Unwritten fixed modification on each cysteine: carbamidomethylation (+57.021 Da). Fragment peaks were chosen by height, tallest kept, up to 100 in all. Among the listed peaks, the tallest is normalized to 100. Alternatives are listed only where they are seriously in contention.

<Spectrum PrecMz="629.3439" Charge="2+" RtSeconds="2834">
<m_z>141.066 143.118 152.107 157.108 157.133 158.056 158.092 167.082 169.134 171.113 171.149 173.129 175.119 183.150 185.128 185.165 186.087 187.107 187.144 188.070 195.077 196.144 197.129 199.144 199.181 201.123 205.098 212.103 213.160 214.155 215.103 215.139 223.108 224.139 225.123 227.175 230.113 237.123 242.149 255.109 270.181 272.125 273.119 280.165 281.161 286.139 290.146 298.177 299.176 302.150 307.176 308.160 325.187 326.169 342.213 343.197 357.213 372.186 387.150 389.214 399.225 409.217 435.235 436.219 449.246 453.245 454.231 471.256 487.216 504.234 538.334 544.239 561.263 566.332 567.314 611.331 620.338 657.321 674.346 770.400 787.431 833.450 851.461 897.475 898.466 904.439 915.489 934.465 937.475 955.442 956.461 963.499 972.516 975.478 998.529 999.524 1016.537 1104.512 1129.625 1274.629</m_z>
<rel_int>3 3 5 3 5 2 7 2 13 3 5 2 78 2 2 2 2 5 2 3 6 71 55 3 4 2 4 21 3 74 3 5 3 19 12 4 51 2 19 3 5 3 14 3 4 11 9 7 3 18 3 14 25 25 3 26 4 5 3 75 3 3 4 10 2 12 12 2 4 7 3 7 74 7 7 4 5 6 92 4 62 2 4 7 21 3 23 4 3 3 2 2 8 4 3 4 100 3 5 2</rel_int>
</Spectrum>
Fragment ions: {"LG-CO internal": 143.12, "y1-H2O": 157.11, "y1-NH3": 158.09, "LG internal": 171.11, "y1": 175.12, "DV-CO internal": 187.11, "IT-CO internal": 187.14, "IT-H2O internal": 197.13, "LL-CO internal": 199.18, "TQ-H2O internal": 212.10, "a2": 214.16, "DV internal": 215.10, "IT internal": 215.14, "b2-H2O": 224.14, "b2-NH3": 225.12, "LL internal": 227.18, "TQ internal": 230.11, "b2": 242.15, "GDV internal": 272.13, "y2-NH3": 273.12, "LGD internal": 286.14, "y2": 290.15, "b3-H2O": 325.19, "b3-NH3": 326.17, "b3": 343.20, "y3-NH3": 372.19, "GDVD internal": 387.15, "y3": 389.21, "LLGD internal": 399.23, "y8-H2O++": 449.25, "b4-H2O": 453.25, "b4-NH3": 454.23, "b4": 471.26, "y4-NH3": 487.22, "y5-NH3": 544.24, "y5": 561.26, "b5-H2O": 566.33, "b5-NH3": 567.31, "p-H2O++": 620.34, "y6-NH3": 657.32, "y6": 674.35, "y7-NH3": 770.40, "y7": 787.43, "b8-H2O": 851.46, "y8-H2O": 897.48, "y8-NH3": 898.47, "y8": 915.49, "y9-H2O": 998.53, "y9-H2O M+1": 999.52, "y9": 1016.54, "y10": 1129.63}
Proposed sequence: QITQLLGDVDR - 99%
Mods: none
Calculated mass: 1256.6725 Da
Mass error: +0.6 ppm
Intensity explained: 79%
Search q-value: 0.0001
Residues whose order the peaks leave open: G7-D8

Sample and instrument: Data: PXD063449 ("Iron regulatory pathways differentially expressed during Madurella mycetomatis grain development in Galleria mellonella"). The analysed material came from Madurella mycetomatis. The sample: strain: MM55; material: mycelia; treatment: iron limitation; time: 7 days; medium: iron-deplete yeast nitrogen base with glucose and glutamine, pH 6.5; extract: SDS lysate, FASP tryptic digest. The protease here was trypsin. These are HCD spectra acquired on Q Exactive.